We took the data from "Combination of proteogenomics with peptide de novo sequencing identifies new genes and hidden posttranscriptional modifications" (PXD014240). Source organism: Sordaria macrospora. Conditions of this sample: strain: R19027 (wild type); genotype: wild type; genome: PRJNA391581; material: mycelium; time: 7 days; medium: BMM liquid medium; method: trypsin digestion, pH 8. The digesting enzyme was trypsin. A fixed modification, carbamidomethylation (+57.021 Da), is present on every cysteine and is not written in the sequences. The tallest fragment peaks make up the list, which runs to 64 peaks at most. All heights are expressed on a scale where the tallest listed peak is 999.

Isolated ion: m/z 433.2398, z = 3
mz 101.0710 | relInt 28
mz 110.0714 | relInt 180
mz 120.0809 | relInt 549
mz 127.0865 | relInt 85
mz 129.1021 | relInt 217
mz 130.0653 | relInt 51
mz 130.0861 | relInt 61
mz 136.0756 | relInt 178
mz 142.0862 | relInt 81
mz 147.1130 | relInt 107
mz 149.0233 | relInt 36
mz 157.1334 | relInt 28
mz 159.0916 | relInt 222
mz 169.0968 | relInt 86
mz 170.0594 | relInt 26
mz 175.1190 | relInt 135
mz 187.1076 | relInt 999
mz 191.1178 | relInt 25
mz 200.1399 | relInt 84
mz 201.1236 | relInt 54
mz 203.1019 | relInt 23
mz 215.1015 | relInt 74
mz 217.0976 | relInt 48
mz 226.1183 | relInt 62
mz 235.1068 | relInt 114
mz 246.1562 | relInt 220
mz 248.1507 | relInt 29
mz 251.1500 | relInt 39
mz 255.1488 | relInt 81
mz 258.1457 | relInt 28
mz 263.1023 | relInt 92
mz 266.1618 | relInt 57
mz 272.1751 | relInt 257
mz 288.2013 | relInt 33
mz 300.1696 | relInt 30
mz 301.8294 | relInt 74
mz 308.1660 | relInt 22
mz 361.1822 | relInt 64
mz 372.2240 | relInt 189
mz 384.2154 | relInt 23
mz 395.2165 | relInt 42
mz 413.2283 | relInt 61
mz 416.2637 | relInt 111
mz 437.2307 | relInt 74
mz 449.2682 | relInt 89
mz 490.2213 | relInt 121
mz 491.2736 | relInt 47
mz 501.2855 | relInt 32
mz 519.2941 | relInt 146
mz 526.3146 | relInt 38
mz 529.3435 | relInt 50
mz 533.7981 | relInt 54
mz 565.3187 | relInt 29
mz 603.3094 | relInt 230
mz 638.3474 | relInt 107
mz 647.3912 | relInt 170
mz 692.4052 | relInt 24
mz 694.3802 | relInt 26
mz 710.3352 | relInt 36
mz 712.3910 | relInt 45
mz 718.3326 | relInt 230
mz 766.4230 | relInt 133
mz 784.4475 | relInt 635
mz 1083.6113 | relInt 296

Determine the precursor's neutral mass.
From (m/z − 1.00728) × 3 we get 1296.698 Da.

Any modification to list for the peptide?
No modification to report.

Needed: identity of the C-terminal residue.
K, that is, lysine.

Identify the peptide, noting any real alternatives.
#1 DVWIHKFPQK, high

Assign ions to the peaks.
101.0710 [imm(Q)], 110.0714 [imm(H)], 120.0809 [imm(F)], 129.1021 [y1-H2O], 130.0861 [y1-NH3], 147.1130 [y1], 159.0916 [imm(W)], 187.1076 [a2], 215.1015 [b2], 226.1183 [int PQ], 251.1500 [int IH], 258.1457 [y2-NH3], 266.1618 [int HK], 272.1751 [int WI-CO], 300.1696 [int WI], 372.2240 [y3], 384.2154 [y6-NH3^2], 413.2283 [int HKF], 437.2307 [int WIH], 449.2682 [y7^2], 501.2855 [y4-H2O], 519.2941 [y4], 526.3146 [int IHKF], 533.7981 [y8-NH3^2], 647.3912 [y5], 784.4475 [y6], 1083.6113 [y8]

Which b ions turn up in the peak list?
b2.

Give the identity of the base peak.
Ion a2 is the peak at m/z 187.1076: the first 2 residues (DV), charge 1+, minus CO.

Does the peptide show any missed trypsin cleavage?
The peptide has 1, after K6.

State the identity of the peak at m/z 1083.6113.
The ion y8 gives the peak at m/z 1083.6113; it corresponds to the last 8 residues (WIHKFPQK), charge 1+.